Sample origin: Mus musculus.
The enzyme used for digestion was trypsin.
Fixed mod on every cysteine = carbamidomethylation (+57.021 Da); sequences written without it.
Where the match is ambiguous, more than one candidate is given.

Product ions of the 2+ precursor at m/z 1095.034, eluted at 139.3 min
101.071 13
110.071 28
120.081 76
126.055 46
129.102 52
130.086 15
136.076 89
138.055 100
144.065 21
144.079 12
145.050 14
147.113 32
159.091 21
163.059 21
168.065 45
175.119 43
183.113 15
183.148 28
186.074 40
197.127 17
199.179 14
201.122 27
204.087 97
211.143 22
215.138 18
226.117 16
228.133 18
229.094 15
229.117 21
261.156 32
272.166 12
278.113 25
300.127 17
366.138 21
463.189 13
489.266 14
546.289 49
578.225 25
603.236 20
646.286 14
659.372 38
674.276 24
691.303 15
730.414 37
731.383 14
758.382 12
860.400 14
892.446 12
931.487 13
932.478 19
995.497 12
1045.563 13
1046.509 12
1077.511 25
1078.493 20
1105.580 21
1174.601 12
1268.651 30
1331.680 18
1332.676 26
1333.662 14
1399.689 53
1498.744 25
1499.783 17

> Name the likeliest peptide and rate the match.
LDYNNAVMYDFLALGDINK, firm

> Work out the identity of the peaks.
136.076 (Y immonium), 120.081 (F immonium), 1399.689 (y12), 129.102 (y1-H2O), 546.289 (y5), 659.372 (y6), 730.414 (y7), 261.156 (y2), 147.113 (y1), 1268.651 (y11), 201.122 (a2), 1498.744 (y13), 674.276 (b6-NH3), 1105.580 (y10), 229.117 (b2), 603.236 (b5-NH3), 691.303 (b6), 130.086 (y1-NH3), 489.266 (y4), 463.189 (internal YNNA)

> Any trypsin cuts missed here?
The peptide contains none.